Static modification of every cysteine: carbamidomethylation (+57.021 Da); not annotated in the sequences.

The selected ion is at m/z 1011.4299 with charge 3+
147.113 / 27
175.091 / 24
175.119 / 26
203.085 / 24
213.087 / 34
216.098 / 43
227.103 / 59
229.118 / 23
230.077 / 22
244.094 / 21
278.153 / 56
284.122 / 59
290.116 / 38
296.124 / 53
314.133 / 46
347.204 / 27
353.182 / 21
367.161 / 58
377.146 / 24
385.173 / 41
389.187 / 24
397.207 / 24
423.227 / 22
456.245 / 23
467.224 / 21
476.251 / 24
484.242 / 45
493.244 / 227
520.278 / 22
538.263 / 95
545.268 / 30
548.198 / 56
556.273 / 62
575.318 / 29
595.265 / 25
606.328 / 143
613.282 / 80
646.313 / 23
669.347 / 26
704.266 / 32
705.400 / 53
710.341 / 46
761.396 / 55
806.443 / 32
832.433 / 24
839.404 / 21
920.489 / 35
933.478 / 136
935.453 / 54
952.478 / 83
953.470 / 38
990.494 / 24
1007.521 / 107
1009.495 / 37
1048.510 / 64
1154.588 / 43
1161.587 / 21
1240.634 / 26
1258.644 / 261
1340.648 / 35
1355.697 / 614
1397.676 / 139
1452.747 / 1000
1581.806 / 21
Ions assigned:
147.113,y1+
175.091,a2+
203.085,b2+
244.094,internal GGE
278.153,y2+
290.116,b3+
377.146,internal FDN
389.187,y3-NH3+
493.244,y4+
548.198,internal PDGYD
606.328,y5+
704.266,b7-H2O+
705.400,y6+
806.443,y7+
920.489,y8+
990.494,y9-NH3+
1007.521,y9+
1154.588,y10+
1340.648,y12+
1397.676,y13+
Putative peptide: MASPDGYDCYFDNVGGEFSNTVISQMK [firm]
Precursor mass error: +0.2 ppm; Cleavages seen: 13 of 26; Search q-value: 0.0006; Order not shown by the fragments: M1-A2, P4-V14, G16-E17, S24-Q25

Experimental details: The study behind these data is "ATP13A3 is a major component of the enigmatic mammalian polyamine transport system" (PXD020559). Sample from Cricetulus griseus. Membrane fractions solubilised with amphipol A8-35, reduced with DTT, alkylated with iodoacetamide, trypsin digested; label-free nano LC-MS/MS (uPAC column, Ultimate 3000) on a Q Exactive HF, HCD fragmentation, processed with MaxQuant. Peptides were generated by digestion with trypsin. Tandem mass spectra were obtained on Q Exactive HF. The peak lists were processed by MaxQuant, which moves fragments of known charge to their 1+ m/z.